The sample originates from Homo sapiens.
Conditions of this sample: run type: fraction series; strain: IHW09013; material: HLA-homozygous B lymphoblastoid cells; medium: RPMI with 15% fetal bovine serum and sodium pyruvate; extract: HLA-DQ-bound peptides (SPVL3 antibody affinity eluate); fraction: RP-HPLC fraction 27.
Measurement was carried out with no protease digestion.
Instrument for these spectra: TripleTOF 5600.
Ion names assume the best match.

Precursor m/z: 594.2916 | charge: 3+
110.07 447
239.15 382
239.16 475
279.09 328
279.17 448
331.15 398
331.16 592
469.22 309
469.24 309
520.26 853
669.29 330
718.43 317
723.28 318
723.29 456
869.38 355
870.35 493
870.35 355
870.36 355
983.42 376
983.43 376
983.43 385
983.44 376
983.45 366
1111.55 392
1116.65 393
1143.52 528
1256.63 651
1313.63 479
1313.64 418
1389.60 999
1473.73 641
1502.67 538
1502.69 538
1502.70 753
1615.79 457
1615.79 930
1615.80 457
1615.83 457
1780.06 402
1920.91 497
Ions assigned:
- imm H, 110.07
- y2, 279.17
- int. IKM(ox)M, 520.26
- b6, 723.28
- b7, 870.35
- b8, 983.44
- b9, 1111.55
- b11, 1389.60
- b12, 1502.70
- b13, 1615.79
Best hit: DMPHNQFIKM(ox)MIIF (confidence 0.70); else DMPHNQFIKMM(ox)IIF (confidence 0.30)
Protein: Lysosomal-associated transmembrane protein 5 (LAPTM5, Q13571)
Location: 178-191
Precursor neutral mass: 1779.853 Da